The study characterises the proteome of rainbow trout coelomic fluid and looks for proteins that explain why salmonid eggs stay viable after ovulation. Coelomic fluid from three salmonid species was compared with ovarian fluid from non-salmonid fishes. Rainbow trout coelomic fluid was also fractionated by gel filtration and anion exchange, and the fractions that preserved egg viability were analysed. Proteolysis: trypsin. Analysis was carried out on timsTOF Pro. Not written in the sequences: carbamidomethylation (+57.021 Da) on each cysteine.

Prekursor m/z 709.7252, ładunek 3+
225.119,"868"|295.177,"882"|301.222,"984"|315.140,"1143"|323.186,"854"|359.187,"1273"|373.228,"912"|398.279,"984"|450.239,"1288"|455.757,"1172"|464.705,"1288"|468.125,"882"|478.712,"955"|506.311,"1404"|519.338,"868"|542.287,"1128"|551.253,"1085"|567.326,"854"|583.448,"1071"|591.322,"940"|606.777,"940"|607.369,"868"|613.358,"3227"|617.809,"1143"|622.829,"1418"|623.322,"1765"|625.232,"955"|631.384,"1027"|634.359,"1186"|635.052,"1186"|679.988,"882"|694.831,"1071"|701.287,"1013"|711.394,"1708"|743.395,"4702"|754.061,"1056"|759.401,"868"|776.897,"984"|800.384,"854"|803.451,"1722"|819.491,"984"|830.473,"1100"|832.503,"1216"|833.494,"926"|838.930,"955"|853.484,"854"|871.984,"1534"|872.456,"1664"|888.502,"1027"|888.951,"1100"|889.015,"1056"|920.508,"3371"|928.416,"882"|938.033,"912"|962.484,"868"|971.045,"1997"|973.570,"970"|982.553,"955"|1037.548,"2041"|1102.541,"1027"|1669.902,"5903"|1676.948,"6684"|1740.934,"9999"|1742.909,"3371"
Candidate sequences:
1. STVVAALGALHALYM(ox)PLEVR, probability 90%
Molecular formula: C96H159N25O27S
Theoretical neutral mass: 2126.1558 Da
Explained intensity: 37%
Backbone bonds with an ion: 6 of 19
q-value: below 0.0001
Observed mass: 2126.154 Da
Order not shown by the fragments: S1-V3, A6-L7, G8-L10, H11-M15, P16-R20
Peak identities:
225.119,"868" <?>|295.177,"882" <?>|301.222,"984" <?>|315.140,"1143" <?>|323.186,"854" <?>|359.187,"1273" <?>|373.228,"912" <?>|398.279,"984" <?>|450.239,"1288" <?>|455.757,"1172" <?>|464.705,"1288" <?>|468.125,"882" <?>|478.712,"955" <?>|506.311,"1404" <?>|519.338,"868" <?>|542.287,"1128" <?>|551.253,"1085" <?>|567.326,"854" <?>|583.448,"1071" <?>|591.322,"940" <?>|606.777,"940" <?>|607.369,"868" <?>|613.358,"3227" <y5>|617.809,"1143" <?>|622.829,"1418" <y10(2+)>|623.322,"1765" <?>|625.232,"955" <?>|631.384,"1027" <?>|634.359,"1186" <?>|635.052,"1186" <?>|679.988,"882" <?>|694.831,"1071" <?>|701.287,"1013" <?>|711.394,"1708" <y13-CH4SO(2+)>|743.395,"4702" <y13(2+)>|754.061,"1056" <?>|759.401,"868" <?>|776.897,"984" <?>|800.384,"854" <?>|803.451,"1722" <?>|819.491,"984" <?>|830.473,"1100" <?>|832.503,"1216" <?>|833.494,"926" <?>|838.930,"955" <?>|853.484,"854" <?>|871.984,"1534" <?>|872.456,"1664" <?>|888.502,"1027" <?>|888.951,"1100" <?>|889.015,"1056" <?>|920.508,"3371" <y17(2+)>|928.416,"882" <?>|938.033,"912" <?>|962.484,"868" <?>|971.045,"1997" <?>|973.570,"970" <?>|982.553,"955" <?>|1037.548,"2041" <?>|1102.541,"1027" <?>|1669.902,"5903" <y15>|1676.948,"6684" <y16-CH4SO>|1740.934,"9999" <y16>|1742.909,"3371" <?>